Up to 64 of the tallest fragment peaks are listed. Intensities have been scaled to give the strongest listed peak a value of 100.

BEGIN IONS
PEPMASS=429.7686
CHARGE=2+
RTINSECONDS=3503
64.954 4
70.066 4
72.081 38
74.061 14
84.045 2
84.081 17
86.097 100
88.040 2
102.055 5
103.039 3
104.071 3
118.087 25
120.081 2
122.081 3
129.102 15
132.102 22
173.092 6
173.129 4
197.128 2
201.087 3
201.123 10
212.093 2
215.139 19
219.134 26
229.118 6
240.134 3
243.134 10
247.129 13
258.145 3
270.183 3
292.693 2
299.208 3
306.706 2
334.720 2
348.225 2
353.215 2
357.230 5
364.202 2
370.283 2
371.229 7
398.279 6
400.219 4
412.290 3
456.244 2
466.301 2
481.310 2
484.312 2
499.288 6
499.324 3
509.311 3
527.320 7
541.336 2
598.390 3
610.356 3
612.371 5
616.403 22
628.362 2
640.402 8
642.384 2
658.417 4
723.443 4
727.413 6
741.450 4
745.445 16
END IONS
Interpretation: LEKLGVTV
P(correct): 99%
Not ruled out: none
PTMs: none
Elemental formula: C39H71N9O12
Monoisotopic mass: 857.5222 Da
Precursor mass error: +0.5 ppm
Intensity explained: 69%
Cleavages seen: 7 of 7
Protein match: Actin-related protein 2 (ACTR2, P61160)
Residues: 386-393
Taxon: Homo sapiens
Precursor neutral mass: 857.523 Da
Matched peaks: 72.081 [imm(V)], 74.061 [imm(T)], 84.045 [imm(E-H2O)], 84.081 [imm(K-NH3)], 86.097 [imm(L/I)], 102.055 [imm(E)], 118.087 [y1], 201.123 [y2-H2O], 215.139 [a2], 219.134 [y2], 240.134 [int EK-H2O], 243.134 [b2], 258.145 [int EK], 270.183 [int LGV], 299.208 [int KLG], 353.215 [b3-H2O], 371.229 [b3], 398.279 [int KLGV], 466.301 [b4-H2O], 484.312 [b4], 541.336 [b5], 598.390 [y6-H2O], 616.403 [y6], 640.402 [b6], 723.443 [b7-H2O], 741.450 [b7], 745.445 [y7]

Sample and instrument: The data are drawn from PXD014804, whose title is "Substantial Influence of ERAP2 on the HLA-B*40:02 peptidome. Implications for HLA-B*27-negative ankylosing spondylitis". The sample analysed here came from Homo sapiens. Sample details: strain: HMy2.C1R transfected with HLA-B*40:02; material: B lymphoblastoid cells; extract: HLA class I-bound peptides (W6/32 immunoaffinity, acid elution). The peptides were not produced by a protease digestion step. Fragmentation by HCD; spectra measured on Q Exactive.